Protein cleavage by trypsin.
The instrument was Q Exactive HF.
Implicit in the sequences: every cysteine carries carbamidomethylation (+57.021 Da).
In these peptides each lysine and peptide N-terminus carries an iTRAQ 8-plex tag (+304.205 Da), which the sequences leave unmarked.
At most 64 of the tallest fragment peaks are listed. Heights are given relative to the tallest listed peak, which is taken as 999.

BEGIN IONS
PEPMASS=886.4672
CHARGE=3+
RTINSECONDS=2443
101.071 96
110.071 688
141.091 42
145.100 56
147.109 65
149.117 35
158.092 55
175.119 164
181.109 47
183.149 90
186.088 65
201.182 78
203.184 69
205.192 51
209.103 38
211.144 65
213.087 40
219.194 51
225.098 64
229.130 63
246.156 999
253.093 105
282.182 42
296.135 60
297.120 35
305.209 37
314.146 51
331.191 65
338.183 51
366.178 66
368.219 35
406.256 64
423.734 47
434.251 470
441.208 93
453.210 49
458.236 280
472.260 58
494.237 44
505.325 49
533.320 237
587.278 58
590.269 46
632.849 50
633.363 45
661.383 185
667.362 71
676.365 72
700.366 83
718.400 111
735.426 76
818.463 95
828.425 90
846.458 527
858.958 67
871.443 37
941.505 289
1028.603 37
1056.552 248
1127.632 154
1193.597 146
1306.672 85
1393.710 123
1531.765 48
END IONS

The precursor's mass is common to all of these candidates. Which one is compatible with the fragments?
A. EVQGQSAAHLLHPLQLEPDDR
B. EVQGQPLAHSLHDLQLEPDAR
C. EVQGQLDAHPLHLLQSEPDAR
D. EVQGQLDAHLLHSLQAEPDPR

Choice B, EVQGQPLAHSLHDLQLEPDAR.

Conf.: 0.99
What each peak is: {"246.156": "y(2)", "110.071": "immonium H", "846.458": "b(5)", "434.251": "b(1)", "941.505": "y(8)", "458.236": "y(4)", "1056.552": "y(9)", "533.320": "b(2)", "661.383": "b(3)", "175.119": "y(1)", "1127.632": "b(8)", "1193.597": "y(10)", "1393.710": "y(12)", "718.400": "b(4)", "253.093": "internal-HD", "101.071": "immonium Q", "818.463": "a(5)", "441.208": "y(4)-NH3", "828.425": "y(7)", "183.149": "internal-PL-CO", "1306.672": "y(11)", "700.366": "y(6)", "676.365": "b(10) 2+", "667.362": "b(10)-H2O 2+", "858.958": "b(13) 2+", "366.178": "internal-LHD", "211.144": "internal-PL", "186.088": "internal-QG", "225.098": "internal-HS", "406.256": "a(1)", "229.130": "y(2)-NH3", "296.135": "internal-AHS", "587.278": "y(5)", "158.092": "y(1)-NH3", "314.146": "internal-QGQ", "338.183": "internal-HSL", "632.849": "b(9) 2+", "453.210": "internal-SLHD", "505.325": "a(2)", "181.109": "internal-AH-CO", "494.237": "internal-HDLQ", "282.182": "internal-PLA", "213.087": "internal-PD", "209.103": "internal-AH"}